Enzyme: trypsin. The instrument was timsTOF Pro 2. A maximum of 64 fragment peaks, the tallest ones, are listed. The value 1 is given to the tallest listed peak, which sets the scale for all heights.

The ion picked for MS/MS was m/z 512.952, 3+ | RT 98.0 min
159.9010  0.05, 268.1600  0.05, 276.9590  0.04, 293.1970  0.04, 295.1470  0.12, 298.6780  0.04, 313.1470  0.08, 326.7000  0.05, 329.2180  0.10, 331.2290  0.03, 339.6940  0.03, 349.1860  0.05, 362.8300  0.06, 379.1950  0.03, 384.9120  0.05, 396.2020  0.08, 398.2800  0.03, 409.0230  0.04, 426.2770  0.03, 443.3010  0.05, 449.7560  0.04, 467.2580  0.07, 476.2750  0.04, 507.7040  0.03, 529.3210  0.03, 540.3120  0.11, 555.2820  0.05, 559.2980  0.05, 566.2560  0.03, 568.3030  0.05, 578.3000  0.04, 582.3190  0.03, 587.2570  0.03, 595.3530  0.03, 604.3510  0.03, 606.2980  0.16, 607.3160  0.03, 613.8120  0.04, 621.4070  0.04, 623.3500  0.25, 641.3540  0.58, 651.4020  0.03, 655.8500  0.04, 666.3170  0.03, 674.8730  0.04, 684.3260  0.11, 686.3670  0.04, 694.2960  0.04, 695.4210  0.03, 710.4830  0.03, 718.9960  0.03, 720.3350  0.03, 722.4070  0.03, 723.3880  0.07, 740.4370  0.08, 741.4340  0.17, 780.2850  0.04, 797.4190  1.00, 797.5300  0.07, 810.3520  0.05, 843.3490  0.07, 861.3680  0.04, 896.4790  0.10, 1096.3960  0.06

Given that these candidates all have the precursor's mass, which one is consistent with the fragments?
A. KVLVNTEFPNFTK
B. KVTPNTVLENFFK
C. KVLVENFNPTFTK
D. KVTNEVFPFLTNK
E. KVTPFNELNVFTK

Selected: B, KVTPNTVLENFFK. In terms of matched b and y ions, the counts are 0 for A, 9 for B, 0 for C, 1 for D and 2 for E.

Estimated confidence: secure
Marked peaks: internal-TPN (313.1470); b3 (329.2180); b4 (426.2770); b5 (540.3120); y4 (555.2820); b6-H2O (623.3500); b6 (641.3540); y5-H2O (666.3170); y5 (684.3260); b7-H2O (722.4070); b7 (740.4370); y6 (797.4190); y7 (896.4790)